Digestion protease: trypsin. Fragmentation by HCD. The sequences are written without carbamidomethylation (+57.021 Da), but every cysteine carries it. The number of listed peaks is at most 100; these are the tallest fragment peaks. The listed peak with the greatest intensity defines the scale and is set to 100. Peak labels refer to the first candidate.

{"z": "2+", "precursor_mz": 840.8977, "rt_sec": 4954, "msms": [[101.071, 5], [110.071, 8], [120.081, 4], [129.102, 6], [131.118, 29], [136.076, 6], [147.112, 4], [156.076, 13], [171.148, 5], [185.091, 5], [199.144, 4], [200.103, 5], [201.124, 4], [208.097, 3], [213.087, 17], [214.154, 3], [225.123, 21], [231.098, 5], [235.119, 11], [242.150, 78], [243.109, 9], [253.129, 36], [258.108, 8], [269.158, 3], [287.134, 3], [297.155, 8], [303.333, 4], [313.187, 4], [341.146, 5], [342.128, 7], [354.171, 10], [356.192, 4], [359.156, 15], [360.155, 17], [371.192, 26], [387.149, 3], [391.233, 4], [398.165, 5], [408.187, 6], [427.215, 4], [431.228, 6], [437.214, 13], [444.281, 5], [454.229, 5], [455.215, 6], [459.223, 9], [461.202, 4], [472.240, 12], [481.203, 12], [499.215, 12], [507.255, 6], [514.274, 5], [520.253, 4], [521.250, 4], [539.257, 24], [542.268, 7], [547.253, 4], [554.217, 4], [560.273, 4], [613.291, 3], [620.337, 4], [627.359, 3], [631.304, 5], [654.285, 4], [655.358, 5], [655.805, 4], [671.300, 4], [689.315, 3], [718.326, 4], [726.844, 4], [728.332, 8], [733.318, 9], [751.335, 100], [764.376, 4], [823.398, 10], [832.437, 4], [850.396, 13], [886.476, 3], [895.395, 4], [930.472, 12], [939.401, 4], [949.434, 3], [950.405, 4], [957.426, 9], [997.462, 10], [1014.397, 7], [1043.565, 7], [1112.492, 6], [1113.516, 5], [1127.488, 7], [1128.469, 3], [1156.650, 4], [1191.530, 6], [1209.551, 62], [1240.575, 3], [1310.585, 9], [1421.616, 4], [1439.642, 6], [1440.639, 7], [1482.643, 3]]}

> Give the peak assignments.
y1+ +H (156.076), y2+ +P (253.129), y3+ +T (354.171), y5+ +GQ (539.257), y6+ +D (654.285), y7+ +P (751.335), y8+ +V (850.396), y9+ +F (997.462), y10+ +D (1112.492), y11+ +P (1209.551), y12+ +T (1310.585), y12++ (655.805), y13+ +E (1439.642), b2+ +LQ (242.150), b3+ +E (371.192), b4+ +T (472.240), y2-H2O+ (235.119), y5-H2O+ (521.250), y7-H2O+ (733.318), y11-H2O+ (1191.530), y13-H2O+ (1421.616), b2-NH3+ (225.123), b4-H2O+ (454.229), b4-NH3+ (455.215), a2+ (214.154), internal PD-CO (185.091), internal PD (213.087), internal ET (231.098), internal QE (258.108), internal GQT (287.134), internal QET-H2O (341.146), internal QET (359.156), internal PDF (360.155), internal PDGQ (398.165), internal PDFV (459.223), internal TPDF (461.202), internal PDGQT (499.215), internal PDFVPD (671.300), imm(Q) (101.071), imm(H) (110.071), imm(F) (120.081), y13+ 13C (1440.639)

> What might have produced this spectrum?
1) LQETPDFVPDGQTPH	high, 99%

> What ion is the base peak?
The ion at m/z 751.335 is y7+, corresponding to the last 7 residues (PDGQTPH), charge 1+.